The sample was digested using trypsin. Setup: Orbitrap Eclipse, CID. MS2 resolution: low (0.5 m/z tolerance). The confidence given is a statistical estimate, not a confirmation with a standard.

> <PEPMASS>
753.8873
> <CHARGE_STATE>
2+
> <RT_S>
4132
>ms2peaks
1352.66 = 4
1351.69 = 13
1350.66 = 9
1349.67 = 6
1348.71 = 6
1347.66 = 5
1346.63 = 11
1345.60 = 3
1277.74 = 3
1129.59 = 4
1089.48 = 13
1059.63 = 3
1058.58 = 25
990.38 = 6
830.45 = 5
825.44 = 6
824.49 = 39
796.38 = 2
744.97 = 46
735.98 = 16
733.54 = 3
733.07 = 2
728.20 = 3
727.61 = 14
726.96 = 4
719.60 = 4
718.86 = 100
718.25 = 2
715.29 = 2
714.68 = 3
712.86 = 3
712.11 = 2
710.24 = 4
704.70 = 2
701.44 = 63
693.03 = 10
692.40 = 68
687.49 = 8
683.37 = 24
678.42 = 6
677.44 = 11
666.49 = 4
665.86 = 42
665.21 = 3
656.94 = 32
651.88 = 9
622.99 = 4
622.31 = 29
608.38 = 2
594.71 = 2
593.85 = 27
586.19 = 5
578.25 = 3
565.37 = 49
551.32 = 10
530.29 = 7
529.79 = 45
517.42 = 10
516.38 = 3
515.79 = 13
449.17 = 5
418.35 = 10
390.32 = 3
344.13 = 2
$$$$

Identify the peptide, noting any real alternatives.
* [+304.2071]-LVC[+57.0215]FPHAGGSAS, probability 0.99

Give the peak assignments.
mz,ion
390.32,a1
418.35,b1
449.17,y6
517.42,b2
529.79,b6^2+
565.37,b7^2+
586.19,y7
593.85,b8^2+
622.31,b9^2+
665.86,b10^2+
677.44,b3
678.42,b3 13C
683.37,y8
701.44,b11^2+
744.97,p-H2O^2+
824.49,b4
825.44,b4 13C
830.45,y9
990.38,y10
1058.58,b6
1059.63,b6 13C
1089.48,y11
1129.59,b7

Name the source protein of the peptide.
Putative thioesterase (KY5_7339, A0A291QLE5), residues 24 to 35.

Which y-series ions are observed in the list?
y6, y7, y8, y9, y10 and y11.